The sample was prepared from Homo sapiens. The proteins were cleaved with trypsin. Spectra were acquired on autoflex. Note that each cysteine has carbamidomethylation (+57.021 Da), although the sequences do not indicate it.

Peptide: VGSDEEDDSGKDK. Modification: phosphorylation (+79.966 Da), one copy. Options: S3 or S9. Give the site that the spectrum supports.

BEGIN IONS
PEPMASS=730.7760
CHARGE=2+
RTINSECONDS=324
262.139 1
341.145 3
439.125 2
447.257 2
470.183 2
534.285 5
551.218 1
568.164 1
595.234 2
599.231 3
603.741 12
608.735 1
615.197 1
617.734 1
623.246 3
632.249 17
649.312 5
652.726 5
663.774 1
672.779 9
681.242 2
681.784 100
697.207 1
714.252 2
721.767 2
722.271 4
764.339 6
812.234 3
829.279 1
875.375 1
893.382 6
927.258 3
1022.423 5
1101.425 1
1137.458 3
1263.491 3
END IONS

site: S3 | peptide: VGS(+79.97)DEEDDSGKDK. y7 at 764.339, y8 at 893.382 and y9 at 1022.423: consistent with S3, not with S9.

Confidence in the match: almost certain
What each peak is: 262.139 is y2, 341.145 is b4-H3PO4, 439.125 is b4, 447.257 is y4, 470.183 is b5-H3PO4, 534.285 is y5, 551.218 is b11-H3PO4²⁺, 568.164 is b5, 599.231 is b6-H3PO4, 603.741 is y11-H3PO4²⁺, 608.735 is b12-H3PO4²⁺, 632.249 is y12-H3PO4²⁺, 649.312 is y6, 652.726 is y11²⁺, 681.242 is y12²⁺, 681.784 is precursor-H3PO4²⁺, 697.207 is b6, 714.252 is b7-H3PO4, 721.767 is precursor-H2O²⁺, 722.271 is precursor-H2O²⁺+i, 764.339 is y7, 812.234 is b7, 829.279 is b8-H3PO4, 875.375 is y8-H2O, 893.382 is y8, 927.258 is b8, 1022.423 is y9, 1101.425 is b11-H3PO4, 1137.458 is y10, 1263.491 is y12-H3PO4